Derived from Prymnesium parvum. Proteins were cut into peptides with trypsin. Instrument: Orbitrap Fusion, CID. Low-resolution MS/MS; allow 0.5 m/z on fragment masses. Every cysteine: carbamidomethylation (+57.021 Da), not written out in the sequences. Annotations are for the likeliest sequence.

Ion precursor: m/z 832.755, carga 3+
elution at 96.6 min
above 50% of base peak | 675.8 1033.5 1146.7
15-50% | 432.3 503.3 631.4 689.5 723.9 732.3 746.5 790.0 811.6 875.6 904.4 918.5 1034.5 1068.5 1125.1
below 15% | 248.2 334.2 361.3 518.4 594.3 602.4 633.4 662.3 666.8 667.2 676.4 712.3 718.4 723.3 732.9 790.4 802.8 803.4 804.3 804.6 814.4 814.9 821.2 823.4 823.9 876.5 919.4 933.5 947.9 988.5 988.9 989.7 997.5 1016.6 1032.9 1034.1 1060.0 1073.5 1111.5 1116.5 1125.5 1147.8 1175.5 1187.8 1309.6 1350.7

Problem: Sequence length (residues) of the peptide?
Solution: 23 residues long.

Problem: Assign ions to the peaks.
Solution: 248.2 [y2 +TK], 361.3 [y3 +L], 432.3 [y4 +A], 503.3 [y5 +A], 602.4 [y6 +V], 689.5 [y7 +S], 918.5 [y9 +ND], 1033.5 [y10 +D], 1146.7 [y11 +L], 1309.6 [y12 +Y], 712.3 [y13++ +N], 811.6 [y15++ +PT], 933.5 [y17++ +DE], 334.2 [b3 +PHV], 518.4 [b5 +IA], 631.4 [b6 +L], 746.5 [b7 +D], 875.6 [b8 +E], 1073.5 [b10 +PT], 1187.8 [b11 +N], 594.3 [b11++], 1350.7 [b12 +Y], 675.8 [b12++], 732.3 [b13++ +L], 790.0 [b14++ +D], 904.4 [b16++ +ND], 947.9 [b17++ +S], 997.5 [b18++ +V], 1032.9 [b19++ +A], 1068.5 [b20++ +A], 1125.1 [b21++ +L], 1175.5 [b22++ +T], 666.8 [b12-H2O++], 723.3 [b13-H2O++], 988.5 [b18-H2O++], 718.4 [a7], 1016.6 [y10-NH3 or y19-H2O++], 876.5 [b8 iso1], 919.4 [y9 iso1], 1147.8 [y11 iso1]

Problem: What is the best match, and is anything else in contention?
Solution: {"PHVIALDEPTNYLDNDSVAALTK": 0.99}

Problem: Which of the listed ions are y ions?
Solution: y2, y3, y4, y5, y6, y7, y9, y10, y11, y12, y13, y15 and y17.

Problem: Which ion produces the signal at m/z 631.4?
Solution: The peak at m/z 631.4 is assigned to b6, which represents the first 6 residues (PHVIAL), charge 1+.

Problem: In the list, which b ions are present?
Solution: b3, b5, b6, b7, b8, b10, b11, b12, b13, b14, b16, b17, b18, b19, b20, b21 and b22.